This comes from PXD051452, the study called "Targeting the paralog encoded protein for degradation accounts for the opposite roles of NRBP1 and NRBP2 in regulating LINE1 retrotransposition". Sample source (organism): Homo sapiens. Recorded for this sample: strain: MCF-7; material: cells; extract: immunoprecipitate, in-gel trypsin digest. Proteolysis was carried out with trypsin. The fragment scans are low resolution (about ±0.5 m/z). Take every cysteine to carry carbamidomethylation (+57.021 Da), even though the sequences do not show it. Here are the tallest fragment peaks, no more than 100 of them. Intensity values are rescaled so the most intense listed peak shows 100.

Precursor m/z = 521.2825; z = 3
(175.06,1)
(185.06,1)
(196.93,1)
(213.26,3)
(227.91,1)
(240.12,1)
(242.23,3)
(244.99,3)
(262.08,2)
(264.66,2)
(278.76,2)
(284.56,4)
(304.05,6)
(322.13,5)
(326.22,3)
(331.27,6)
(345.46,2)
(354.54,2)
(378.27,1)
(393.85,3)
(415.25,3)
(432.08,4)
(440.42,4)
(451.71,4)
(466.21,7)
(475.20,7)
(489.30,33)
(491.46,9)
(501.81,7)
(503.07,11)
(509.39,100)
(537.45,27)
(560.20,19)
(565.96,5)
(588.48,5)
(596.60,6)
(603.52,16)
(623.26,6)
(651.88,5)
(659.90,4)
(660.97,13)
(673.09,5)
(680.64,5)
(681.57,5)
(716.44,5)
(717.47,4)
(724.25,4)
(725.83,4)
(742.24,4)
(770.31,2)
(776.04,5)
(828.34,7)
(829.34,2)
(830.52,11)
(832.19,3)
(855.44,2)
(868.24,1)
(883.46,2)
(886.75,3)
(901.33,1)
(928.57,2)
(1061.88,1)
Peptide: IKLQIW[Trp->Kynurenin]DTAGQER
Probability: 80%
Not ruled out: IKIQLW[Trp->Kynurenin]DTAGQER (prob. 5%); IKLQLW[Trp->Kynurenin]DTAGQER (prob. 5%)
These differ only by I and L, which have the same mass.
Labelled peaks, taking the likeliest candidate:
m/z 489.30: y_4
m/z 537.45: b_9(2+)
m/z 560.20: y_5
m/z 660.97: y_11(2+)
m/z 466.21: b_4-NH3
m/z 501.81: b_8(2+)
m/z 331.27: y_6(2+)
m/z 304.05: y_2
m/z 565.96: b_10(2+)
m/z 432.08: y_3
m/z 393.85: b_6(2+)
m/z 883.46: b_7-H2O
m/z 175.06: y_1